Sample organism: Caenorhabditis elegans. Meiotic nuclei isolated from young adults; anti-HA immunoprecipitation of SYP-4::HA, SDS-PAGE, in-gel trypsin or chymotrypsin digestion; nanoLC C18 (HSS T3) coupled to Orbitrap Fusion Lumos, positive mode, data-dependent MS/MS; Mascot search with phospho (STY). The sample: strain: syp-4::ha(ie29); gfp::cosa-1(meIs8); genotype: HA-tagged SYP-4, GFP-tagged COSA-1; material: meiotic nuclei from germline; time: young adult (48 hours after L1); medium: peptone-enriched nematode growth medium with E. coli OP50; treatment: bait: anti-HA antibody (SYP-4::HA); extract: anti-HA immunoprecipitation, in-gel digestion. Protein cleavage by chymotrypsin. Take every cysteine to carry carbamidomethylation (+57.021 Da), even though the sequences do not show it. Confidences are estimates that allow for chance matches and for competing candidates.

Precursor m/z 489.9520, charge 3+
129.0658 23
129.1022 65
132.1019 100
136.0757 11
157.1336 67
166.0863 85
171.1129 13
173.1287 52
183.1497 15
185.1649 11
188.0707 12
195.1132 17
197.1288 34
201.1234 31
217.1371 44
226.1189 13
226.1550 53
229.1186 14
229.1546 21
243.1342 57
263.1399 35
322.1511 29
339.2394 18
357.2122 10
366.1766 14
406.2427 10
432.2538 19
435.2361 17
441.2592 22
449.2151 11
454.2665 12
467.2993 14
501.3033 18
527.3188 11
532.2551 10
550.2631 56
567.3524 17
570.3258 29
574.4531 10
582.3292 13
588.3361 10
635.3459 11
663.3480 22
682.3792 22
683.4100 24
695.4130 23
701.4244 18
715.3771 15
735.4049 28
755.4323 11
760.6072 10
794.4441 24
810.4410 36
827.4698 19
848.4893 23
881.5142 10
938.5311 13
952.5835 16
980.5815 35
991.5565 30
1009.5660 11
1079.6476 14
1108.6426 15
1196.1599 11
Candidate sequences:
1) GAPKIDIDKAVVEL, 99%
Modified residues: none
Molecular formula: C66H114N16O21
Precursor error: -0.2 ppm
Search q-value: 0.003
Protein: Glycine--tRNA ligase (gars-1, Q10039)
Precursor neutral mass: 1466.834 Da
Specificity: one end was not made by the enzyme
Assigned peaks:
129.0658 → b2
132.1019 → y1
226.1189 → b3
243.1342 → y2-H2O
339.2394 → internal PKI
357.2122 → internal KID
454.2665 → internal PKID
467.2993 → b5
567.3524 → internal PKIDI
582.3292 → b6
682.3792 → internal PKIDID
695.4130 → b7
755.4323 → y7-H2O
810.4410 → b8
938.5311 → b9
991.5565 → b10-H2O
1009.5660 → b10
1108.6426 → b11